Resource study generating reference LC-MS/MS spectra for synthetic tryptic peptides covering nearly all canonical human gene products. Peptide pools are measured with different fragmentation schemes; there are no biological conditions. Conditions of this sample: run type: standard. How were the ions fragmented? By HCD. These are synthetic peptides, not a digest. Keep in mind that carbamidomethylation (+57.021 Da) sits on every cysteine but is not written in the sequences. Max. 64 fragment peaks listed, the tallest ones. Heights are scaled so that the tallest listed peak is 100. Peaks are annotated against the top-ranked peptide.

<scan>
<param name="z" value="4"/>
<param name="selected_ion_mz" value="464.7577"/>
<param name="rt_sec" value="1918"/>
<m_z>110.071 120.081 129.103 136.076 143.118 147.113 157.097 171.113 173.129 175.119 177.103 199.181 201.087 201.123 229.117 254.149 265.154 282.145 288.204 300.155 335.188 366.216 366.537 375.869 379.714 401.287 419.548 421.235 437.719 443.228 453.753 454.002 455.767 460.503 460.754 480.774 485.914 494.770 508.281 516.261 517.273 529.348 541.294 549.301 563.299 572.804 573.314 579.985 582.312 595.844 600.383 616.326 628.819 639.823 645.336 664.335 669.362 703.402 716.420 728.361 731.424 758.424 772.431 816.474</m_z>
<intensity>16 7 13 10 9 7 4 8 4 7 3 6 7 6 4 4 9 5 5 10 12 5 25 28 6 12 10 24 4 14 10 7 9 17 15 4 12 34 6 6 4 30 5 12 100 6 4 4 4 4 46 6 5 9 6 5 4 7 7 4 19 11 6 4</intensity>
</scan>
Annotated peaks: 175.12: y(1) +R, 288.20: y(2) +L, 401.29: y(3) +L, 529.35: y(4) +Q, 600.38: y(5) +A, 731.42: y(6) +M, 366.22: y(6)++, 508.28: y(8)++ +FH, 572.80: y(9)++ +E, 421.24: b(8)++, 494.77: b(9)++ +F, 563.30: b(10)++ +H, 375.87: b(10)+++, 628.82: b(11)++ +M, 419.55: b(11)+++, 664.34: b(12)++ +A, 443.23: b(12)+++, 728.36: b(13)++ +Q, 485.91: b(13)+++, 460.50: p-NH3++++, 201.09: internal-AE, 110.07: Imm-H, 120.08: Imm-F, 460.75: p-NH3++++ iso1
Sequence: TGRVRAAEFHMAQLLR, firm, 99%
Modified residues: none
Mass error: +1.0 ppm
Backbone bonds with an ion: 9 of 15
Neutral mass: 1855.002 Da
Stretches of unproven order: T1-A7